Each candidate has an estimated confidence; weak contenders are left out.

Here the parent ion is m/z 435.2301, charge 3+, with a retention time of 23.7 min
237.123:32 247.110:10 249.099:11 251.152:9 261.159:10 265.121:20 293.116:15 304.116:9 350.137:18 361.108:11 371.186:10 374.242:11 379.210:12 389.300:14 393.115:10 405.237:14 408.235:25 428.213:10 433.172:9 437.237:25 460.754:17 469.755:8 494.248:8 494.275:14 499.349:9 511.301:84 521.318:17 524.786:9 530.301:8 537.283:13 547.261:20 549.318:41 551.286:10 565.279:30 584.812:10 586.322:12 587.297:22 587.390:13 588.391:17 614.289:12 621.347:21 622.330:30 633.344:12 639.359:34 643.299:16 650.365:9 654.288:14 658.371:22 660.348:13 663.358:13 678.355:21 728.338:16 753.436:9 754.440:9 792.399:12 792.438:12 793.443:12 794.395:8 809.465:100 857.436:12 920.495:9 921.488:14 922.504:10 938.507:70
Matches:
- TTYEGLQHLNK - very strong, 99%
Molecular formula: C57H90N16O19 | Bond coverage: 7 of 10 | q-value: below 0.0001 | Protein: Protein FAM81A (FAM81A, Q8TBF8) | Location: 152-162 | Order not fixed by the main ion series: G5-L6, N10-K11
Peaks accounted for:
237.123 32 unassigned
247.110 10 unassigned
249.099 11 unassigned
251.152 9 unassigned
261.159 10 y2
265.121 20 unassigned
293.116 15 unassigned
304.116 9 unassigned
350.137 18 internal-YEG
361.108 11 unassigned
371.186 10 unassigned
374.242 11 y3
379.210 12 internal-LQH
389.300 14 unassigned
393.115 10 unassigned
405.237 14 y7²⁺
408.235 25 unassigned
428.213 10 internal-EGLQ
433.172 9 unassigned
437.237 25 unassigned
460.754 17 y8-H2O²⁺
469.755 8 y8²⁺
494.248 8 unassigned
494.275 14 y4-NH3
499.349 9 unassigned
511.301 84 y4
521.318 17 unassigned
524.786 9 unassigned
530.301 8 unassigned
537.283 13 unassigned
547.261 20 unassigned
549.318 41 unassigned
551.286 10 y9²⁺
565.279 30 unassigned
584.812 10 unassigned
586.322 12 unassigned
587.297 22 unassigned
587.390 13 unassigned
588.391 17 unassigned
614.289 12 unassigned
621.347 21 unassigned
622.330 30 y5-NH3
633.344 12 unassigned
639.359 34 y5
643.299 16 unassigned
650.365 9 unassigned
654.288 14 unassigned
658.371 22 unassigned
660.348 13 unassigned
663.358 13 unassigned
678.355 21 unassigned
728.338 16 unassigned
753.436 9 unassigned
754.440 9 unassigned
792.399 12 unassigned
792.438 12 y7-NH3
793.443 12 y7-NH3 iso1
794.395 8 unassigned
809.465 100 y7
857.436 12 unassigned
920.495 9 y8-H2O
921.488 14 y8-NH3
922.504 10 unassigned
938.507 70 y8

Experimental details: Species sampled: Homo sapiens. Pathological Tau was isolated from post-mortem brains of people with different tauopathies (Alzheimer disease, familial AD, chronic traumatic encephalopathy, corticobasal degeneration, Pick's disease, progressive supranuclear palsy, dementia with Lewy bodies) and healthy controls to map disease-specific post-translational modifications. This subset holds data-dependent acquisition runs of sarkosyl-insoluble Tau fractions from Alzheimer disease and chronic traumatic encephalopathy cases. Experimental condition: material: cerebral cortex; clinical group: Alzheimer disease; extract: sarkosyl-insoluble fraction. Protein cleavage by trypsin. The instrument was timsTOF Pro.